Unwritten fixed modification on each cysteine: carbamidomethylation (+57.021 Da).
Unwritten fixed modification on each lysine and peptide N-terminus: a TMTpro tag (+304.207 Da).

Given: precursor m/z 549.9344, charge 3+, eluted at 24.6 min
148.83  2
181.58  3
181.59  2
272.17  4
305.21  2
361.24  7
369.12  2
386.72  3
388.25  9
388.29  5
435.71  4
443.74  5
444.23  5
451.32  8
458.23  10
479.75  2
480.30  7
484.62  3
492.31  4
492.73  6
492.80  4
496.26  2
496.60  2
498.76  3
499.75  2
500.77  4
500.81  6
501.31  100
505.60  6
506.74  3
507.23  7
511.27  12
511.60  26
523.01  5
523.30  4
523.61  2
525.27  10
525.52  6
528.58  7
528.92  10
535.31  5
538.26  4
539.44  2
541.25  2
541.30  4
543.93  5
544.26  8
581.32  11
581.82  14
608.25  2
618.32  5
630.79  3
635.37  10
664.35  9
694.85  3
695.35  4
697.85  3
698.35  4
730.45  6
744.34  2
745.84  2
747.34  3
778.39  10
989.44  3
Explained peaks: y1 (451.32), y2 (618.32), y4++ (435.71), y5++ (492.73), b2 (535.31), b3 (664.35), b4 (778.39), b5++ (458.23), y3-H3PO4 (635.37), y4-H3PO4++ (386.72), y5-H3PO4++ (443.74), b6-H2O++ (506.74), b6-NH3++ (507.23), p-H2O+++ (543.93), p-NH3+++ (544.26), intact tag (305.21)
Top hit: TEENHDS(+79.97)K - 0.99
Theoretical neutral mass: 1646.7798 Da
Error: +0.9 ppm
Intensity explained: 23%
Cleavages seen: 6 of 7
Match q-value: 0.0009
Source protein: Serine/arginine-rich splicing factor 4 (PF3D7_1022400, Q8IJI0)
Protein's organism: Plasmodium falciparum
Measured neutral mass: 1646.781 Da
Residues whose order the peaks leave open: T1-E2

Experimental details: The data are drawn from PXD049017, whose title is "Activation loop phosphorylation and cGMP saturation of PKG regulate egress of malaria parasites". The analysed material came from Plasmodium falciparum 3D7. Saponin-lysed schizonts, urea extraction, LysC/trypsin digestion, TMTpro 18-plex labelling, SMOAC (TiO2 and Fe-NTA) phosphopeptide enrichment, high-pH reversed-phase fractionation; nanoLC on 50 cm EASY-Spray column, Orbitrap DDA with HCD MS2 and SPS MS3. Cleavage enzyme: trypsin. Which instrument and fragmentation? Orbitrap Eclipse and CID.